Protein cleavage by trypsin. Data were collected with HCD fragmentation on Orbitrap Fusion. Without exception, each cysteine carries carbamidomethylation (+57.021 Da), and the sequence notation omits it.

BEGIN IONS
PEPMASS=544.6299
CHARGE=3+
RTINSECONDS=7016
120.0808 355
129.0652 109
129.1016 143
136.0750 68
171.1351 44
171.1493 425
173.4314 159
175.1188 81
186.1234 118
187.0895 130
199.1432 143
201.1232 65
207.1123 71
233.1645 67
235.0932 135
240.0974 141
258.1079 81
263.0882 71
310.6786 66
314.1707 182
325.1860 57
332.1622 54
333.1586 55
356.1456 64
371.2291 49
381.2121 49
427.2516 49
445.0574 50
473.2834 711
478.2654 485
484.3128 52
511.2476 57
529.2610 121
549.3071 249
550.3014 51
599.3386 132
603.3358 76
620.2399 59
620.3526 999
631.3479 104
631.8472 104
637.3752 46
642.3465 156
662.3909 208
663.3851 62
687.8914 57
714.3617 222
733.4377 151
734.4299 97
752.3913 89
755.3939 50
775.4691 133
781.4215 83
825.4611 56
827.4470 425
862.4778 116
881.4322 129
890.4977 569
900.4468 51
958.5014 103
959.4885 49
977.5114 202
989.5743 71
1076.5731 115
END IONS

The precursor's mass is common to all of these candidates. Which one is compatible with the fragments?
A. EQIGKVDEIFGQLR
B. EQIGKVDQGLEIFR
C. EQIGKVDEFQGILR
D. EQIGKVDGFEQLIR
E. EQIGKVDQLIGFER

A, that is, EQIGKVDEIFGQLR.

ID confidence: confident, 99%
Assignments: 120.08 is Imm-F, 175.12 is y1, 240.10 is b2-18, 258.11 is b2, 310.68 is y5^2+, 333.16 is internal FGQ, 473.28 is y4, 620.35 is y5, 631.35 is y11^2+, 631.85 is y11^2+ isotope, 687.89 is y12^2+, 733.44 is y6, 752.39 is b7-18, 862.48 is y7, 881.43 is b8-18, 959.49 is y8-18, 977.51 is y8, 1076.57 is y9
Probable second peptide in the scan: VVDLLAPYAK/2 at m/z 544.82, with 199.14 is b2, 314.17 is b3, 381.21 is y3, 427.25 is b4, 478.27 is y4, 549.31 is y5, 662.39 is y6, 775.47 is y7, 890.50 is y8